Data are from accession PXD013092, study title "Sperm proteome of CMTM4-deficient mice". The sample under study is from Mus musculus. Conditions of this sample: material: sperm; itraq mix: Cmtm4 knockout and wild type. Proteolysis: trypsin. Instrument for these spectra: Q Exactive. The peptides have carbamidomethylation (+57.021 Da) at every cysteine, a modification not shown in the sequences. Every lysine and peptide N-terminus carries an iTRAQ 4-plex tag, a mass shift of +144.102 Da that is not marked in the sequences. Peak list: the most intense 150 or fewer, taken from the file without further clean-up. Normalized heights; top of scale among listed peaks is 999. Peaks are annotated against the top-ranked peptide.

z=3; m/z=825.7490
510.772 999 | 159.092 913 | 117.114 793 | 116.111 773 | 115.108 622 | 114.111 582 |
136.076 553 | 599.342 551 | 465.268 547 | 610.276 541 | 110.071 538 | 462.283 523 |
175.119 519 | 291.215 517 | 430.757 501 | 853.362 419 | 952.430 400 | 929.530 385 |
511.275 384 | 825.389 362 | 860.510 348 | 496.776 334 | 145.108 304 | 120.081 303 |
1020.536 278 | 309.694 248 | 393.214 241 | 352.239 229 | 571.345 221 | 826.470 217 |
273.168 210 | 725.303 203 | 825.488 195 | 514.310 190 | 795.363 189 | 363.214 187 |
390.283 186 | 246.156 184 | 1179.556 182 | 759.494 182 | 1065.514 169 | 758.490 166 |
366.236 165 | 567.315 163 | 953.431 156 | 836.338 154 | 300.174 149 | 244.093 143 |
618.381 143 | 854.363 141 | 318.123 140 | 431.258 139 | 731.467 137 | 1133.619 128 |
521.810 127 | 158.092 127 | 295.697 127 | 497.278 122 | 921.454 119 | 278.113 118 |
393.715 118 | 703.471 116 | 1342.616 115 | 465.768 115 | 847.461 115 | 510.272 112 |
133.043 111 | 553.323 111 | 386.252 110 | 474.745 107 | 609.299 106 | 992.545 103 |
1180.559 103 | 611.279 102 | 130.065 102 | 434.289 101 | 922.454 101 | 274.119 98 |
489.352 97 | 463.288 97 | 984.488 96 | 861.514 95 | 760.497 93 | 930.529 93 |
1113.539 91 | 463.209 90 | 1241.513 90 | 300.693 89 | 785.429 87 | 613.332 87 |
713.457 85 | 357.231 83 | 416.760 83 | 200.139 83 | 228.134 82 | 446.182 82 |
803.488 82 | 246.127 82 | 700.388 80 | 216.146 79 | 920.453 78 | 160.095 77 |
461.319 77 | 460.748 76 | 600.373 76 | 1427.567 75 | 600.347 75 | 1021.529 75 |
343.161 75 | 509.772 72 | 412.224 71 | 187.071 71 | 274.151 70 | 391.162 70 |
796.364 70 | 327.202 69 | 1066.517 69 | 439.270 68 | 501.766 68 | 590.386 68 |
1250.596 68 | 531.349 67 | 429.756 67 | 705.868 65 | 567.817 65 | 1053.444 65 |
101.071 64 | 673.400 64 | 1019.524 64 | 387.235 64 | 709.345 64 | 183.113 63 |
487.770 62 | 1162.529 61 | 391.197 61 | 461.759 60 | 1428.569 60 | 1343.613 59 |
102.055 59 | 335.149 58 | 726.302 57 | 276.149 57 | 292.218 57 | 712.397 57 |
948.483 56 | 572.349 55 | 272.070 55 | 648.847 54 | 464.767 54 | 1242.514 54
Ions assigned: {"175.119": "y1", "335.149": "y2", "463.209": "y3", "610.276": "y4", "725.303": "y5", "853.362": "y6", "952.430": "y7", "1065.514": "y8", "1179.556": "y9", "1342.616": "y10", "531.349": "b2", "618.381": "b3", "309.694": "b3^2", "731.467": "b4", "366.236": "b4^2", "860.510": "b5", "430.757": "b5^2", "1020.536": "b6", "510.772": "b6^2", "1133.619": "b7", "567.315": "b7^2", "648.847": "b8^2", "705.868": "b9^2", "158.092": "y1-NH3", "318.123": "y2-NH3", "446.182": "y3-NH3", "836.338": "y6-NH3", "1162.529": "y9-NH3", "600.373": "b3-H2O", "713.457": "b4-H2O", "357.231": "b4-H2O^2", "501.766": "b6-H2O^2", "590.386": "a3", "703.471": "a4", "992.545": "a6", "200.139": "int. NL-CO", "228.134": "int. NL", "244.093": "int. QD", "278.113": "int. YN", "327.202": "int. NLV", "343.161": "int. VQD", "391.162": "int. QDF", "391.197": "int. IYN", "101.071": "immonium Q", "102.055": "immonium E", "120.081": "immonium F", "133.043": "immonium C(cam)", "136.076": "immonium Y", "145.108": "cleaved tag", "114.111": "reporter ion", "115.108": "reporter ion", "116.111": "reporter ion", "117.114": "reporter ion", "431.258": "b5^2 iso1", "511.275": "b6^2 iso1", "567.817": "b7^2 iso1", "611.279": "y4 iso1", "726.302": "y5 iso1", "854.363": "y6 iso1", "861.514": "b5 iso1", "953.431": "y7 iso1", "1066.517": "y8 iso1", "1180.559": "y9 iso1", "1343.613": "y10 iso1"}
Top hit: KNSIECIYNLVQDFQCR
Probability correct: 99%
Modified residues: only the fixed ones; Formula: C101[13C]6H171N29[15N]2O32S2; Monoisotopic mass: 2474.2290 Da; Precursor error: -1.5 ppm; Intensity explained: 51%; From protein: Armadillo repeat-containing protein 3 (Armc3, A2AU72); Position in protein: 168-184; Species: Mus musculus; Observed mass: 2474.225 Da; Stretches of unproven order: K1-N2